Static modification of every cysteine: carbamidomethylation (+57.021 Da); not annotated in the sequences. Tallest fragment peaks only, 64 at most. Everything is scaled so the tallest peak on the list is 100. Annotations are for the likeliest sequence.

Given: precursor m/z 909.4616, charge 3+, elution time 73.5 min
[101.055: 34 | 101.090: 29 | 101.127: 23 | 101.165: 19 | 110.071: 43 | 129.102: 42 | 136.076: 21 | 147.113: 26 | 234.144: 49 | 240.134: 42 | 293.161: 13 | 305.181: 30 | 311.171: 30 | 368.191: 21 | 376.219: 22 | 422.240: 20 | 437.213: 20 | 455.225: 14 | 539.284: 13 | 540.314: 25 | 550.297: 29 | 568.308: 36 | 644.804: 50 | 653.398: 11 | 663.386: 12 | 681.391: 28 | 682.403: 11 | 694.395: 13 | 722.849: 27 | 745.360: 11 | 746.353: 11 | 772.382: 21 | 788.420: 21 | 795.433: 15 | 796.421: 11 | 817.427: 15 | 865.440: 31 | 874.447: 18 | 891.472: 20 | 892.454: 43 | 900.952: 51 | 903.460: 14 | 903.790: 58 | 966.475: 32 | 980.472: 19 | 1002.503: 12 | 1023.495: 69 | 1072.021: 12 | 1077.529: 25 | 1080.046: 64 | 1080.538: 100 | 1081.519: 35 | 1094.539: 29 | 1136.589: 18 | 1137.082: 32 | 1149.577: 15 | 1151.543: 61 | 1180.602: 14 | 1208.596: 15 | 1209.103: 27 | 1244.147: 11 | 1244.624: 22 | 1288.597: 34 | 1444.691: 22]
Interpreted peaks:
y21++	1023.495
y22++	1080.046
y12	1151.543
parent-NH3+++	903.790
y19++	900.952
y13++	644.804
y2	234.144
imm H	110.071
y1-H2O	129.102
b2	240.134
b6	568.308
y13	1288.597
y23++ M+1	1137.082
y20++	966.475
y18++	865.440
y3	305.181
b3	311.171
b6-H2O	550.297
b7	681.391
y15++	722.849
y25++ M+1	1209.103
y1	147.113
a6	540.314
y15	1444.691
y4	376.219
b16++	788.420
b4	368.191
y16++	772.382
imm Y	136.076
b5-H2O	437.213
y10	980.472
y23++	1136.589
b8	795.433
y25++	1208.596
parent-H2O+++	903.460
b5	455.225
y5	539.284
b3-H2O	293.161
b7-H2O	663.386
a7	653.398
Ranked matches:
  [Gln->pyro-Glu]-QKAGSIINMASVVGVHGNAGQANYAASK, probability 0.99
Chemical formula: C116H188N36O38S
Monoisotopic mass: 2725.3606 Da
Bonds covered: 19 of 27
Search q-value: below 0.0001
Observed mass: 2725.363 Da
Stretches of unproven order: Q1-K2, S11-V12, G14-V15, G17-N18, A19-N23

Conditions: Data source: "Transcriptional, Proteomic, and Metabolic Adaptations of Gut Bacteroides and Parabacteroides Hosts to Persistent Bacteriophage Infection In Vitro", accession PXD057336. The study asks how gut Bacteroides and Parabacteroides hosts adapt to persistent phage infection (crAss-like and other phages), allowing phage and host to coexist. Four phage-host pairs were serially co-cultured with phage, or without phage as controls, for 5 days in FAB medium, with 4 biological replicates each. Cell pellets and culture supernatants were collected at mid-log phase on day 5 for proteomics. enzyme=trypsin. Run on Orbitrap Exploris 480, fragmented with HCD.